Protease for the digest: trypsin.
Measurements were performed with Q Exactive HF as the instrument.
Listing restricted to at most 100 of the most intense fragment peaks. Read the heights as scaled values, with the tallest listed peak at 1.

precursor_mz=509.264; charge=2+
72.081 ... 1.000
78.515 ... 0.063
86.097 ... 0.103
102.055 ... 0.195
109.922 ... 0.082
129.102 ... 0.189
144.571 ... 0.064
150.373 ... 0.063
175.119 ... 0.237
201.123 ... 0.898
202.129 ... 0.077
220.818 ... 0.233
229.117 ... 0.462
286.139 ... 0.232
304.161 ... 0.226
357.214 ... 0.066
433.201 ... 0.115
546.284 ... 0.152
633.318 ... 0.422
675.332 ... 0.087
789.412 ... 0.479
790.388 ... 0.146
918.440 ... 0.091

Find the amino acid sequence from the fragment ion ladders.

The precursor at m/z 509.264, charge 2+, has a neutral mass of 1016.513 Da.

y ladder, read from the C-terminal end, beginning with water plus a proton (19.018):
y1 175.119: +156.101 = R
y2 304.161: +129.042 = E
y3 433.201: +129.040 = E
y4 546.284: +113.083 = L/I
y5 633.318: +87.034 = S
y? 789.412: +156.094 = tentatively R, or G + V, order unknown
y? 918.440: +129.028 = E
From: last y ion; to: whole peptide (MH+); difference: 99.08 = V

b series, read from the N-terminus, starting from a proton (1.007):
b2 229.117: +228.110 = tentatively D + L/I, or E + V, or M + P, order unknown
b3 286.139: +57.022 = G

Given the precursor mass, the b ion at 286.139 and the y ion at 633.318 break bonds that are 99.07 apart: V

The assignment is VEGVSLEER, and calculation gives its mass as 1016.514 Da. The ladders do not distinguish L from I.

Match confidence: secure, 99%
Peak labels: 72.08 V immonium; 86.10 L/I immonium; 102.06 E immonium; 175.12 y1; 201.12 a2; 229.12 b2; 286.14 b3; 304.16 y2; 357.21 internal GVSL; 433.20 y3; 546.28 y4; 633.32 y5; 789.41 y7; 918.44 y8